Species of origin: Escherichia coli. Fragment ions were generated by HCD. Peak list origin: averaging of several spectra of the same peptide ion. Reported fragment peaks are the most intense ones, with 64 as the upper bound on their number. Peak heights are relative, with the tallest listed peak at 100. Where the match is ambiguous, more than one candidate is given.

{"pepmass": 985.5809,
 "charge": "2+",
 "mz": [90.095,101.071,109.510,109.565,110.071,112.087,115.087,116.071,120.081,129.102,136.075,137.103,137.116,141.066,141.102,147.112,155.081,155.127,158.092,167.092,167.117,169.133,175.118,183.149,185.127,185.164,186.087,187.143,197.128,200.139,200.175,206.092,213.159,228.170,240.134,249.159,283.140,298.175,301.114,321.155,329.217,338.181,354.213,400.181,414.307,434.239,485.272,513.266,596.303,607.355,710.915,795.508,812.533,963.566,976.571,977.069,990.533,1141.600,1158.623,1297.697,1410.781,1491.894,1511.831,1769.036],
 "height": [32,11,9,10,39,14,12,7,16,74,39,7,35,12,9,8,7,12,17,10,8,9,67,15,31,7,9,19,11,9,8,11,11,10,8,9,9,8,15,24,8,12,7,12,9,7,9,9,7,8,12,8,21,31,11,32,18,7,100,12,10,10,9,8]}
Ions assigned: 112.087 = imm. R-NH3, 136.075 = imm. Y, 158.092 = y(1)-NH3, 175.118 = y(1), 185.164 = int. VI-CO, 186.087 = int. AN, 200.175 = a(2), 213.159 = int. VI, 228.170 = b(2), 240.134 = int. APA, 283.140 = int. PAN, 321.155 = y(2)-NH3, 329.217 = b(3), 338.181 = y(2), 434.239 = y(3)-NH3, 607.355 = y(5), 710.915 = b(14)++, 795.508 = b(7)-NH3, 812.533 = b(7), 976.571 = precursor-H2O++, 977.069 = precursor-NH3++, 990.533 = y(9), 1141.600 = y(11)-NH3, 1158.623 = y(11), 1297.697 = y(12)-NH3, 1410.781 = y(13)-NH3, 1511.831 = y(14)-NH3
Top hit: KVTLTLRPAPANTGVIYR (90%)
Mods: none; Molecular formula: C89H152N26O24; Monoisotopic mass: 1969.1473 Da; Explained intensity: 47%; Protein: UDP-3-O-acyl-N-acetylglucosamine deacetylase (lpxC, P0A725); Position in protein: 23-40; Protein's organism: Escherichia coli